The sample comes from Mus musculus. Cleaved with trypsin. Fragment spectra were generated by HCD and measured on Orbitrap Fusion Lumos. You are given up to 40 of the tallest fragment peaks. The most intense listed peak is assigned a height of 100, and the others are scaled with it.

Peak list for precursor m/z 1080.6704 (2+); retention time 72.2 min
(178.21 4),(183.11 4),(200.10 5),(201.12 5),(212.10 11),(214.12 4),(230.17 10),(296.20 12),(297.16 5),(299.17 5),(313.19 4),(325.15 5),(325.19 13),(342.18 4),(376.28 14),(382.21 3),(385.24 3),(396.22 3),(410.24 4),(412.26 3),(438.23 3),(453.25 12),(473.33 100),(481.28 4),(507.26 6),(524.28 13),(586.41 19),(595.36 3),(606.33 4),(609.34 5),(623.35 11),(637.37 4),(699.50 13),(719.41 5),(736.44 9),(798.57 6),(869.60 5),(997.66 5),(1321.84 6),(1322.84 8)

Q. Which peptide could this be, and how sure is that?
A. VTIAQGGVLPNIQAVLLPK(tmt)
Match confidence: very strong
Close rivals: none found

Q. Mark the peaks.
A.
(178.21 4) [unassigned],(183.11 4) [b2-H2O],(200.10 5) [AQ internal],(201.12 5) [b2],(212.10 11) [PN internal],(214.12 4) [GGV internal],(230.17 10) [whole tag],(296.20 12) [b3-H2O],(297.16 5) [unassigned],(299.17 5) [QAV internal],(313.19 4) [IAQ internal],(325.15 5) [unassigned],(325.19 13) [LPN internal],(342.18 4) [QGGV internal],(376.28 14) [y1],(382.21 3) [unassigned],(385.24 3) [b4],(396.22 3) [unassigned],(410.24 4) [unassigned],(412.26 3) [IQAV internal],(438.23 3) [unassigned],(453.25 12) [PNIQ internal],(473.33 100) [y2],(481.28 4) [unassigned],(507.26 6) [unassigned],(524.28 13) [PNIQA internal],(586.41 19) [y3],(595.36 3) [unassigned],(606.33 4) [unassigned],(609.34 5) [b7-H2O],(623.35 11) [PNIQAV internal],(637.37 4) [unassigned],(699.50 13) [y4],(719.41 5) [unassigned],(736.44 9) [unassigned],(798.57 6) [y5],(869.60 5) [y6],(997.66 5) [y7],(1321.84 6) [y10],(1322.84 8) [y10 isotope]